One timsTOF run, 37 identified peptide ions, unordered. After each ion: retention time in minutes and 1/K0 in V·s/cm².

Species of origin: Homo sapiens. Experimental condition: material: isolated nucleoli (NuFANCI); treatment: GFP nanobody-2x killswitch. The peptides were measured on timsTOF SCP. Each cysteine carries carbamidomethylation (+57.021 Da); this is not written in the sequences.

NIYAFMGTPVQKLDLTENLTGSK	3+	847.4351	50.6	1.046
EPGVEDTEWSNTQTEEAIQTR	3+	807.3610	31.9	0.978
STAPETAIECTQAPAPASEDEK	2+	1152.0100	25.2	1.232
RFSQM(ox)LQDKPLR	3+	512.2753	17.7	0.812
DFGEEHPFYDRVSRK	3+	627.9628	23.5	0.839
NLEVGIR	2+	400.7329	24.5	0.736
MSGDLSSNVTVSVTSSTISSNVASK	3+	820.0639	37.7	1.070
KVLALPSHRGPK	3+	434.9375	14.1	0.739
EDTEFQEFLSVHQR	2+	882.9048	39.2	1.100
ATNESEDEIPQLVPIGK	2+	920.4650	41.5	1.100
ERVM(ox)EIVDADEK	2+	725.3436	18.7	0.965
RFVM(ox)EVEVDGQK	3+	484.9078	20.8	0.763
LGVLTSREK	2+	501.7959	16.6	0.854
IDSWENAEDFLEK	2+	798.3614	43.3	1.033
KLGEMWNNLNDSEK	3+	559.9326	29.8	0.796
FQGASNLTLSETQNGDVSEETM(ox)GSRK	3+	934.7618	27.7	1.066
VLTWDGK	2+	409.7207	24.8	0.752
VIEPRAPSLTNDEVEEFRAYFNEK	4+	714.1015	45.9	0.946
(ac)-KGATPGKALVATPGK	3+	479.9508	21.8	0.791
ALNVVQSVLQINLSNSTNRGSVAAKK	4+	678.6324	46.0	0.897
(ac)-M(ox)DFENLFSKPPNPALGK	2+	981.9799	48.8	1.183
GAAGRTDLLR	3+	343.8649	16.6	0.676
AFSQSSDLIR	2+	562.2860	26.2	0.889
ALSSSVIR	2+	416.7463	20.1	0.759
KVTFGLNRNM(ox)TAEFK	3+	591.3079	26.9	0.865
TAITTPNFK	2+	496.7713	26.3	0.812
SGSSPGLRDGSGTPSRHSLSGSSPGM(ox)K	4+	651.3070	13.6	0.878
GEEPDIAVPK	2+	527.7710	25.5	0.841
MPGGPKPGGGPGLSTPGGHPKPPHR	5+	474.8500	16.8	0.841
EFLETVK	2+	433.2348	25.9	0.798
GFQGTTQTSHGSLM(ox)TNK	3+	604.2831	14.6	0.857
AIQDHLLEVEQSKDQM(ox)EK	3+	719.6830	26.2	0.967
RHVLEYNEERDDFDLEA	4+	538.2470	31.5	0.837
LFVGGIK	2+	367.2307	27.6	0.711
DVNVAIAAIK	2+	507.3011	30.7	0.833
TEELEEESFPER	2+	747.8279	26.7	0.978
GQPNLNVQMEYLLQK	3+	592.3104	45.2	0.828